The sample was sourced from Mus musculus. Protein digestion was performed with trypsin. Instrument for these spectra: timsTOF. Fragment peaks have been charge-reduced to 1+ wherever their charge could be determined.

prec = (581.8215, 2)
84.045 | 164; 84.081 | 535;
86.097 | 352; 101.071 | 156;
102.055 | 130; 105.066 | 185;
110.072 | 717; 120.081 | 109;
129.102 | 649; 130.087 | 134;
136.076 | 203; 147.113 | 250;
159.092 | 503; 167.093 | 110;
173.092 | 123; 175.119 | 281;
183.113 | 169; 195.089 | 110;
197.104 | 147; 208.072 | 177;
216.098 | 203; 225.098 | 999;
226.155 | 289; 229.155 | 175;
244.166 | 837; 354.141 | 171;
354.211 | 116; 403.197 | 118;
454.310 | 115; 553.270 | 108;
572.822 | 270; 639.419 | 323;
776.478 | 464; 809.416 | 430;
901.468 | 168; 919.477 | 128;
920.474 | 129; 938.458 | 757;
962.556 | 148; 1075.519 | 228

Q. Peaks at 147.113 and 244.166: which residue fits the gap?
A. A gap of 97.053 fits proline (P), residue mass 97.053.

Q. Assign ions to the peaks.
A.
m/z 147.113: y1+
m/z 244.166: y2+
m/z 639.419: y6+
m/z 776.478: y7+
m/z 962.556: y8+
m/z 919.477: b8+
m/z 129.102: y1-H2O+
m/z 130.087: y1-NH3+
m/z 226.155: y2-H2O+
m/z 901.468: b8-H2O+
m/z 102.055: a1+
m/z 173.092: a2+
m/z 572.822: precursor-H2O++
m/z 167.093: int HG-CO
m/z 195.089: int HG
m/z 84.045: imm. E-H2O
m/z 84.081: imm. K-NH3
m/z 86.097: imm. L/I
m/z 110.072: imm. H
m/z 159.092: imm. W
m/z 920.474: b8+ isotope

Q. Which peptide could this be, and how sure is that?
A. EAWHGKPLPK
Assignment confidence: 99%
Other possibilities: none close

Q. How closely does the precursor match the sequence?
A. Against the calculated m/z of 581.8220, the error is -0.9 ppm.

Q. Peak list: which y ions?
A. y1, y2, y6, y7 and y8.

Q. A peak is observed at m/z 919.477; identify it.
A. Identity of m/z 919.477: b8+ - the first 8 residues (EAWHGKPL), charge 1+.